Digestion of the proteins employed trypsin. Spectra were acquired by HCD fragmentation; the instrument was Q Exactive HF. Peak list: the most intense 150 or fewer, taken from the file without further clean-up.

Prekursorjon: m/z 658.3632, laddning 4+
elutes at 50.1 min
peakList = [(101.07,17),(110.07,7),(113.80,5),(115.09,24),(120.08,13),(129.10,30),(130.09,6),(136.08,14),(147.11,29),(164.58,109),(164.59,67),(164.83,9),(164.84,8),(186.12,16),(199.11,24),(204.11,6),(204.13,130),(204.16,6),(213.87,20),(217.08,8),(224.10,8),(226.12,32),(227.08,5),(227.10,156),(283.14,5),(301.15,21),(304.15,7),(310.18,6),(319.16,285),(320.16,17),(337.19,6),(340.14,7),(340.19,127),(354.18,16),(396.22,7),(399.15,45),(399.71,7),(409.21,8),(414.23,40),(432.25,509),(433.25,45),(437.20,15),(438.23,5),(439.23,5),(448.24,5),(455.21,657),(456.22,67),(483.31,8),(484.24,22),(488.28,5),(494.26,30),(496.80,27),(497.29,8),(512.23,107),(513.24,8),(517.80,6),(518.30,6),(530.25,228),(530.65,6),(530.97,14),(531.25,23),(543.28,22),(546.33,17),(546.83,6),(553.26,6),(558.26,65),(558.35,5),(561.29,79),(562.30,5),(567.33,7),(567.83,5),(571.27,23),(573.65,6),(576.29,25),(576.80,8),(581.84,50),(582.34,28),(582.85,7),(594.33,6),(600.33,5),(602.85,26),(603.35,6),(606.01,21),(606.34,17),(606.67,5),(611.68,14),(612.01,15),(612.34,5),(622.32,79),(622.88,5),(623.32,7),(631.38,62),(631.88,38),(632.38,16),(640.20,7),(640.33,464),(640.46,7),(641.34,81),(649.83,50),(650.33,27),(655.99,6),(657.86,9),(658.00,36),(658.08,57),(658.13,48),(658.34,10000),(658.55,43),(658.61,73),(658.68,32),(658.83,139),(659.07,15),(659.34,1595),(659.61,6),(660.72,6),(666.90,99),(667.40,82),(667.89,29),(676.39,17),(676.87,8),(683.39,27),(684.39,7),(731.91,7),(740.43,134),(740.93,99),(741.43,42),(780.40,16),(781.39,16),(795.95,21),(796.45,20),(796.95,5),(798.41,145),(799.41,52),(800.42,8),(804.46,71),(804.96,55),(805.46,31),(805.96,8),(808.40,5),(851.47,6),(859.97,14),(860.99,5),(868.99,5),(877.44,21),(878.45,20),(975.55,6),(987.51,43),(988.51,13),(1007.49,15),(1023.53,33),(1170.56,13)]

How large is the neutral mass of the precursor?
It is 2629.424 Da, since (m/z − 1.00728) × 4 gives that value.

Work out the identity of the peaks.
y1	147.11
y8++	496.80
y9++	546.33
y10++	581.84
y11++	631.38
y12++	666.90
y13++	740.43
y14++	804.46
y16+++	611.68
b4	483.31
b6	683.39
b7	798.41
b7++	399.71
b8++	448.24
b9	1023.53
b10++	576.29
b11++	649.83
b18++	987.51
y1-H2O	129.10
y1-NH3	130.09
y8-NH3	975.55
y8-NH3++	488.28
y11-NH3++	622.88
y13-NH3++	731.91
y14-NH3++	795.95
y15-NH3++	859.97
b7-H2O	780.40
b7-NH3	781.39
b8-H2O	877.44
b8-H2O++	439.23
a1	101.07
internal-PQQ	354.18
imm(H)	110.07
imm(F)	120.08
y9++ isotope	546.83
b10++ isotope	576.80
y10++ isotope	582.34
y10++ 2nd isotope	582.85
y16+++ isotope	612.01
y16+++ 2nd isotope	612.34
y11++ isotope	631.88
b11++ isotope	650.33
y12++ isotope	667.40
y12++ 2nd isotope	667.89
b6 isotope	684.39
y13++ isotope	740.93
y13++ 2nd isotope	741.43
y14-NH3++ isotope	796.45
y14-NH3++ 2nd isotope	796.95
b7 isotope	799.41
b7 2nd isotope	800.42
y14++ isotope	804.96
y14++ 2nd isotope	805.46
y14++ 3rd isotope	805.96
b8-H2O isotope	878.45

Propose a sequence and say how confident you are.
{"QRVVAEDPQQFAVAVPHTTRPRK": "very high"}

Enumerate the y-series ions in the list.
y1, y8, y9, y10, y11, y12, y13, y14 and y16.

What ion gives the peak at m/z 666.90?
m/z 666.90 = y12++; the last 12 residues (AVAVPHTTRPRK), charge 2+.

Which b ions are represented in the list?
b4, b6, b7, b8, b9, b10, b11 and b18.

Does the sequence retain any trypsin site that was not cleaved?
Cleavage did not occur after R2 and R22; the total is 2.